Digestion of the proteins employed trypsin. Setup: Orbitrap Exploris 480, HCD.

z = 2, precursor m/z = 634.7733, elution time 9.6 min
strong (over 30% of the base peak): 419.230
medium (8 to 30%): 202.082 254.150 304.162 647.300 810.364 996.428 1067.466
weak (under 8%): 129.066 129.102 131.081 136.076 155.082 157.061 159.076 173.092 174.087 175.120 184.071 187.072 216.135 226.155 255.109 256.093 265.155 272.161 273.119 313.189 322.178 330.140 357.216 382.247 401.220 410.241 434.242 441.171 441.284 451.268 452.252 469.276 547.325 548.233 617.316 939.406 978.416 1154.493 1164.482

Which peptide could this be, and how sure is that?
1. NSAGEYVEDER [99%]

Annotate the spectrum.
imm(Y) 136.076
a2 174.087
y1 175.120
b2-H2O 184.071
b2 202.082
b3-H2O 255.109
b3-NH3 256.093
b3 273.119
y2 304.162
b4 330.140
b5-H2O 441.171
y4 548.233
y5 647.300
y6 810.364
y7 939.406
y8-H2O 978.416
y8 996.428
y9 1067.466
y10 1154.493

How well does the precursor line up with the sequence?
Using the theoretical m/z of 634.7731, one obtains an error of +0.3 ppm.

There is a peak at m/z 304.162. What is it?
Ion y2 is the peak at m/z 304.162: the last 2 residues (ER), charge 1+.

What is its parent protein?
TldD/PmbA family protein (GFC01_07530, A0A6N7IRB3, Desulfofundulus thermobenzoicus), residues 157 to 167; the same sequence is also encoded elsewhere (other genes: 1).

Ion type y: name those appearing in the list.
y1, y2, y4, y5, y6, y7, y8, y9 and y10.